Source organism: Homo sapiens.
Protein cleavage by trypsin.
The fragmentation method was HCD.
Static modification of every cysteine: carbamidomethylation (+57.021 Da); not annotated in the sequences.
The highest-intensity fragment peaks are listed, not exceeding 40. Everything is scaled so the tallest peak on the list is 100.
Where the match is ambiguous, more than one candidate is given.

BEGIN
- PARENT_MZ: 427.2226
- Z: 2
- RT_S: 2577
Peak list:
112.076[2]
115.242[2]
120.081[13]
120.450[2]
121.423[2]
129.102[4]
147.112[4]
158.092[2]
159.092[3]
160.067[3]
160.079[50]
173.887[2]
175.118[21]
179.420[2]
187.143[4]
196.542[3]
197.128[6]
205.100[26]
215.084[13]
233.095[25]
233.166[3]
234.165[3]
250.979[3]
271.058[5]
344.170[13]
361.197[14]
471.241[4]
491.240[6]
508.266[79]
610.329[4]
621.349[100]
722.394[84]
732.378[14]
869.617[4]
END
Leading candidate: MTIFWR
Match probability: 0.99
Modified residues: none
Chemical formula: C41H60N10O8S
Monoisotopic mass: 852.4316 Da
Error: -1.2 ppm
Taxon: Homo sapiens
What each peak is:
- y4, 621.349
- y5, 722.394
- y3, 508.266
- a2, 205.100
- b2, 233.095
- y1, 175.118
- y2, 361.197
- Imm-F, 120.081
- y2-NH3, 344.170
- b2-H2O, 215.084
- y3-NH3, 491.240
- Imm-W, 159.092
- y1-NH3, 158.092